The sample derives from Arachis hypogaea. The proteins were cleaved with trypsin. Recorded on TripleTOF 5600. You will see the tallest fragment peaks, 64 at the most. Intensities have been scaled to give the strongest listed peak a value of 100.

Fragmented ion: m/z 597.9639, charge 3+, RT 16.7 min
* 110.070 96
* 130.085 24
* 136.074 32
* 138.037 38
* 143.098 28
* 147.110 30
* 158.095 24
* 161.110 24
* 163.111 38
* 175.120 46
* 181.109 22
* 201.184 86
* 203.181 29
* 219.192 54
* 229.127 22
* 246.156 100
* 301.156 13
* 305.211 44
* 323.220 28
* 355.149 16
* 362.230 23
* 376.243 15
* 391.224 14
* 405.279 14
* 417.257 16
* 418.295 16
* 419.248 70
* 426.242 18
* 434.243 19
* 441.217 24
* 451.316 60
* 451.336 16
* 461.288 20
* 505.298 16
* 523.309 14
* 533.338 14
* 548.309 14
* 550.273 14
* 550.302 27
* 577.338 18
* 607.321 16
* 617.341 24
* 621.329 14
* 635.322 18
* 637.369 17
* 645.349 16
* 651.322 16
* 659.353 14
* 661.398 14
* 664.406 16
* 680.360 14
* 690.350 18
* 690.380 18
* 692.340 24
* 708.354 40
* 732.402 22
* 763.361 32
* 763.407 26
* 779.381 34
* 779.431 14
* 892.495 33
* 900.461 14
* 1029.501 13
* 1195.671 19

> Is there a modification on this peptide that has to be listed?
Yep: an iTRAQ 8-plex tag on the N-terminus.

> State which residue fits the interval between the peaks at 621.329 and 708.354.
Between the peaks lies a gap of 87.025, matching serine (S), for which the residue mass is 87.032.

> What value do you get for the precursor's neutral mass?
(m/z − 1.00728) × 3 = 1790.870 Da.

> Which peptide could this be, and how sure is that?
[iTRAQ8plex]-NMASAIHAYAPDAR - near certain

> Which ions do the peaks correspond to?
* 110.070 = imm. H
* 136.074 = imm. Y
* 158.095 = y1-NH3+
* 175.120 = y1+
* 229.127 = y2-NH3+
* 246.156 = y2+
* 305.211 = intact tag
* 419.248 = b1+
* 441.217 = y4-NH3+
* 550.302 = b2+
* 621.329 = b3+
* 690.350 = b4-H2O+
* 692.340 = y6+
* 708.354 = b4+
* 763.361 = y7+
* 892.495 = b6+

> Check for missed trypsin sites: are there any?
It has none.

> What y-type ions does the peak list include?
y1, y2, y6 and y7.